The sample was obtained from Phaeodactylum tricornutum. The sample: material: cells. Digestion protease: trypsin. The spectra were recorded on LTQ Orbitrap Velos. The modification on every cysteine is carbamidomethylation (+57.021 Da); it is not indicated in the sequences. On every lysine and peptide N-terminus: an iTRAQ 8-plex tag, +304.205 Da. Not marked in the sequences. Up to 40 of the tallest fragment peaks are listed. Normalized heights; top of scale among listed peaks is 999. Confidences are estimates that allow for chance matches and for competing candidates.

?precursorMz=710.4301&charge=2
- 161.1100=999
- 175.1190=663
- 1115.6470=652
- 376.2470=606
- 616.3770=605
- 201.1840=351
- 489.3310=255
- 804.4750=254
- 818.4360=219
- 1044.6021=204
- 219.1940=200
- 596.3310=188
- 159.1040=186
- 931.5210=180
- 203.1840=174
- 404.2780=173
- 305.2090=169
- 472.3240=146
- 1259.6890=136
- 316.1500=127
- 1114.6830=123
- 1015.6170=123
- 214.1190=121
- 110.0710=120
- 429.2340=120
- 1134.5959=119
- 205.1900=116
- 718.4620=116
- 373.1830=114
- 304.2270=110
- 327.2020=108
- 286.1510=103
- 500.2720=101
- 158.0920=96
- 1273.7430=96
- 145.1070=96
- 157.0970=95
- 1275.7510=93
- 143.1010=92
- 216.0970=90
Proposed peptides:
* ALISDILSQR	very strong, 99%
Molecular formula: C55[13C]7H110N17[15N]O19
Theoretical neutral mass: 1418.8400 Da
Mass error: +4.0 ppm
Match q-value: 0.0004
Protein: Uncharacterized protein (PTTT1_LOCUS52108, A0A8J9XA50)
Measured neutral mass: 1418.846 Da
Order taken from the database: S4-D5, I6-Q9
Peak labels:
y1-NH3: 158.09
y1: 175.12
y2-NH3: 286.15
internal ISD: 316.15
y3-NH3: 373.18
b1: 376.25
internal LISD: 429.23
b2: 489.33
y5: 616.38
b5: 804.48
y7: 818.44
y8: 931.52
y9: 1044.60